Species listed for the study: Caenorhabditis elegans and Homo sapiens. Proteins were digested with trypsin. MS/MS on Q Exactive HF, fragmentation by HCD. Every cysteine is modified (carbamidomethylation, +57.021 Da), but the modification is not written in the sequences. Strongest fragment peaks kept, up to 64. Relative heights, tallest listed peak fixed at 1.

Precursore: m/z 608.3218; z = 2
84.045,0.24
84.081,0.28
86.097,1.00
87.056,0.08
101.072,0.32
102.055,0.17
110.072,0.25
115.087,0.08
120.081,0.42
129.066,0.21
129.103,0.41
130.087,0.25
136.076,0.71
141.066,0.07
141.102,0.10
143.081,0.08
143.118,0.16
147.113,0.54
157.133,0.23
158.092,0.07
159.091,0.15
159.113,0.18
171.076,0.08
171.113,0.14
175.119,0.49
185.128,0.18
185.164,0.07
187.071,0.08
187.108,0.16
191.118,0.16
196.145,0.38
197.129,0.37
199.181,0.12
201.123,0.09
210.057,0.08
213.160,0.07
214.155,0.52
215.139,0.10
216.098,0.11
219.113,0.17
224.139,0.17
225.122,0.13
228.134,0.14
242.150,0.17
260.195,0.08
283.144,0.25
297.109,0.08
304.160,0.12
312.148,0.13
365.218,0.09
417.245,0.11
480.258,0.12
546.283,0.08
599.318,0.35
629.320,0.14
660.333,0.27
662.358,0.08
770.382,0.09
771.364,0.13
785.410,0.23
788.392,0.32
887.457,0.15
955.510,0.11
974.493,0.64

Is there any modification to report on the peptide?
No reportable modification.

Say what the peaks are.
84.045 Imm-E-H2O, 86.097 Imm-L/I, 87.056 Imm-N, 101.072 a1, 102.055 Imm-E, 158.092 y1-NH3, 175.119 y1, 214.155 a2, 224.139 b2-H2O, 225.122 b2-NH3, 242.150 b2, 304.160 y2, 417.245 y3, 546.283 y4, 599.318 parent-H2O^2+, 660.333 y5, 770.382 y6-H2O, 771.364 y6-NH3, 788.392 y6, 887.457 y7, 974.493 y8

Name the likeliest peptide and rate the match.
{"QLSVQNEIER": "almost certain"}

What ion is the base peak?
m/z 86.097 is labelled Imm-L/I, which refers to the immonium ion of leucine or isoleucine.

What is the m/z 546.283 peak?
m/z 546.283 is y4: the last 4 residues (EIER), charge 1+.

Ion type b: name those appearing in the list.
b2.

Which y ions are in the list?
y1, y2, y3, y4, y5, y6, y7 and y8.